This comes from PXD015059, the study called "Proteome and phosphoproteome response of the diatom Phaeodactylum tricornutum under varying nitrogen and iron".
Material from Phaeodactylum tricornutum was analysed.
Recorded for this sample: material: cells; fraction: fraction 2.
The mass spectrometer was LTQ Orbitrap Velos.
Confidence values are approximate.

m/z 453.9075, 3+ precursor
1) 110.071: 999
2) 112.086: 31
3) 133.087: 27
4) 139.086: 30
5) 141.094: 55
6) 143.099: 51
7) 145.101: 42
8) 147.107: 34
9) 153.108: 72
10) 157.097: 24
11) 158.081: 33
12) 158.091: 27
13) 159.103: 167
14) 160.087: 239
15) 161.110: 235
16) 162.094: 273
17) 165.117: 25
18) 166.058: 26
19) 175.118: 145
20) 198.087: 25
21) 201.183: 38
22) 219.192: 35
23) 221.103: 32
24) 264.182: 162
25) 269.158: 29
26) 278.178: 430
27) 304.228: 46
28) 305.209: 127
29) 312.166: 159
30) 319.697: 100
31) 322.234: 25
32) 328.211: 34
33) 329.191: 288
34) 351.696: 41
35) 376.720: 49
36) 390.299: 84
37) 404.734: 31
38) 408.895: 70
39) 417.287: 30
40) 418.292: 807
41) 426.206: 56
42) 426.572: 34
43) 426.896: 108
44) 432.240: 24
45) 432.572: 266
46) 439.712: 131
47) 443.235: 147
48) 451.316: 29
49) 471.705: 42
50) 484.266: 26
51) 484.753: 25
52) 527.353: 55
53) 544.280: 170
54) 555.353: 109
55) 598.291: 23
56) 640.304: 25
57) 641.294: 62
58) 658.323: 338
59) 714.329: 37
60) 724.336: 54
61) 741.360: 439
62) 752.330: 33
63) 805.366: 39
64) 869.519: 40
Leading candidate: [iTRAQ8plex]-LHM[Oxidation]NTNPGR 99%
PTMs: an iTRAQ 8-plex tag on the N-terminus and oxidation on M3
Molecular formula: C49[13C]7H94N19[15N]O17S
Monoisotopic mass: 1358.7032 Da
Precursor error: -1.8 ppm
Residues whose order the peaks leave open: P7-G8
Peak labels:
mz,ion
175.12,y1
329.19,y3
443.24,y4
544.28,y5
658.32,y6
805.37,y7
471.71,y8++
418.29,b1
555.35,b2
278.18,b2++
351.70,b3++
158.09,y1-NH3
312.17,y3-NH3
426.21,y4-NH3
640.30,y6-H2O
641.29,y6-NH3
741.36,y7-CH4SO
439.71,y8-CH4SO++
390.30,a1
527.35,a2
432.57,precursor-CH4SO+++
110.07,H immonium
112.09,R-NH3 immonium
305.21,whole tag